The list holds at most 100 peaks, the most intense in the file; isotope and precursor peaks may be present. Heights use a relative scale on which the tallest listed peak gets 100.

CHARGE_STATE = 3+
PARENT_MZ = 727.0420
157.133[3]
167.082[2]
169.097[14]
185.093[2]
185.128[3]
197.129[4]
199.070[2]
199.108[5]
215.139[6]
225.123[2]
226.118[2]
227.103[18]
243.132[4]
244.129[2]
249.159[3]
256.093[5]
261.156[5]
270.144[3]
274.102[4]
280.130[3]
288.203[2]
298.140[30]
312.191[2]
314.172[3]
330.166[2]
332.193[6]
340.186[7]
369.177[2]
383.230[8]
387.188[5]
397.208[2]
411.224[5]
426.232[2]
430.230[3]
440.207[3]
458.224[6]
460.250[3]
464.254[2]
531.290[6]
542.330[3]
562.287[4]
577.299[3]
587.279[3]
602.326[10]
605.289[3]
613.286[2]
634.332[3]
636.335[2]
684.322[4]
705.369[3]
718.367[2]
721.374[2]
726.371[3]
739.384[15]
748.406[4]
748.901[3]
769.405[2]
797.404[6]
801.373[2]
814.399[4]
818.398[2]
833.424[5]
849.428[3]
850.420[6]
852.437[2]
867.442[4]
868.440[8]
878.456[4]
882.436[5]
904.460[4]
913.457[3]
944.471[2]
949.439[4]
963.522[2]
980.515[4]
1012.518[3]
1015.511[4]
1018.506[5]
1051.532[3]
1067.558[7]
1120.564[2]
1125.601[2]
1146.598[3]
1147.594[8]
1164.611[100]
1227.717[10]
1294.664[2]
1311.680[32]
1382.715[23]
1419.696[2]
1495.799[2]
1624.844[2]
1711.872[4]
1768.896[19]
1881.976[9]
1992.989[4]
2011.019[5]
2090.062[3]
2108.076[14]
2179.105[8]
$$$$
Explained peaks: 157.133 -> int(IA-CO), 167.082 -> int(PS-H2O), 169.097 -> b2, 185.093 -> int(PS), 185.128 -> int(IA), 199.108 -> int(PE-CO), 215.139 -> int(EI-CO), 225.123 -> int(EI-H2O), 227.103 -> int(PE), 243.132 -> int(EI), 244.129 -> y2-NH3, 256.093 -> int(GSE-H2O), 261.156 -> y2, 270.144 -> a3, 274.102 -> int(GSE), 280.130 -> b3-H2O, 298.140 -> b3, 314.172 -> int(EIA), 330.166 -> int(SEI), 332.193 -> y3, 340.186 -> int(PEI), 383.230 -> a4, 387.188 -> int(EIGS), 397.208 -> int(PEIG), 411.224 -> b4, 426.232 -> int(PSLQ), 460.250 -> y4, 531.290 -> y5, 602.326 -> y6, 613.286 -> int(PEIGSE), 634.332 -> int(PSLQHA), 684.322 -> b7, 721.374 -> precursor-NH3+++, 739.384 -> y7, 748.406 -> y14++, 748.901 -> y14++ isotope, 769.405 -> a8, 797.404 -> b8, 867.442 -> y8, 868.440 -> b9, 1015.511 -> b10, 1067.558 -> y10, 1146.598 -> y11-H2O, 1147.594 -> y11-NH3, 1164.611 -> y11, 1294.664 -> b13-H2O, 1311.680 -> y12, 1382.715 -> y13, 1495.799 -> y14, 1624.844 -> y15, 1711.872 -> y16, 1768.896 -> y17, 1881.976 -> y18, 2011.019 -> y19, 2090.062 -> y20-H2O, 2108.076 -> y20, 2179.105 -> precursor
Call: APEIGSEIAFPSLQHAAQANK
Chance of being right: 99%
Formula: C96H151N27O31; Precursor mass error: -1.3 ppm; Observed mass: 2178.104 Da

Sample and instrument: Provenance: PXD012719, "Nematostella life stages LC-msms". Source species: Nematostella vectensis. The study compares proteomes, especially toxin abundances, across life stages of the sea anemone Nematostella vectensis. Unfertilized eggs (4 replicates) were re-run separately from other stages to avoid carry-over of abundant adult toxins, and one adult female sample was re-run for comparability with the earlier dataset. The protease used was trypsin. MS instrument: Q Exactive. These are deconvoluted peaks, so an ion of higher charge, the precursor included, can appear at its 1+ m/z.